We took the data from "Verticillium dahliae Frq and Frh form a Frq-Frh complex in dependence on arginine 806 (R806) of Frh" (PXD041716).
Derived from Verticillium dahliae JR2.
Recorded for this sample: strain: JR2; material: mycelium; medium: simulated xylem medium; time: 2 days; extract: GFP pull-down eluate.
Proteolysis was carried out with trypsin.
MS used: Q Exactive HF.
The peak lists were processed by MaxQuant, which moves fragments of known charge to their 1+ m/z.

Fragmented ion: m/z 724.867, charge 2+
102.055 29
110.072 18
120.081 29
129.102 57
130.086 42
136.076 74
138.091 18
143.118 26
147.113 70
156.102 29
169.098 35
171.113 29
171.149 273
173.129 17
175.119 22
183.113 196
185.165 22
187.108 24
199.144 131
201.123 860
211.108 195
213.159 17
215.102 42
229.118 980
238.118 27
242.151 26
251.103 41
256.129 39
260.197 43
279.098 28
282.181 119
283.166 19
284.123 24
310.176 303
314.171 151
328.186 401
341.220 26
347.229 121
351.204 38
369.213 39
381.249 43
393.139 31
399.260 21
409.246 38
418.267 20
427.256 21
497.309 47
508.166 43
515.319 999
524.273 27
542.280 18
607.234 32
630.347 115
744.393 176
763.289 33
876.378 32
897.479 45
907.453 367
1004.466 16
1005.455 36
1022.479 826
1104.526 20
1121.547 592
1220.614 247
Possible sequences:
1. EVVVDYNDPASLK	99%
Modified residues: none | Matched intensity: 90% | Bond coverage: 11 of 12 | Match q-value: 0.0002 | Measured neutral mass: 1447.719 Da | Residues the ladder does not order: E1-V2
Ion assignments: 515.32 = y5 | 229.12 = b2 | 201.12 = a2 | 1022.48 = y9 | 1121.55 = y10 | 328.19 = b3 | 907.45 = y8 | 310.18 = b3-H2O | 171.15 = internal-VV-CO | 1220.61 = y11 | 211.11 = b2-H2O | 744.39 = y7 | 314.17 = internal-VVD | 199.14 = internal-VV | 347.23 = y3 | 630.35 = y6 | 136.08 = Y immonium | 147.11 = y1 | 129.10 = y1-H2O | 497.31 = y5-H2O | 508.17 = internal-DYND | 260.20 = y2 | 215.10 = internal-VD | 130.09 = y1-NH3 | 251.10 = internal-DY-CO | 369.21 = internal-PASL | 256.13 = internal-PAS | 409.25 = b4-H2O | 1005.46 = y9-NH3 | 169.10 = internal-PA | 393.14 = internal-DYN | 102.06 = a1 | 279.10 = internal-DY | 524.27 = b5-H2O | 238.12 = internal-PAS-H2O | 284.12 = internal-DPA | 187.11 = internal-VD-CO | 399.26 = a4 | 427.26 = b4 | 418.27 = y4 | 1104.53 = y10-NH3 | 542.28 = b5 | 1004.47 = y9-H2O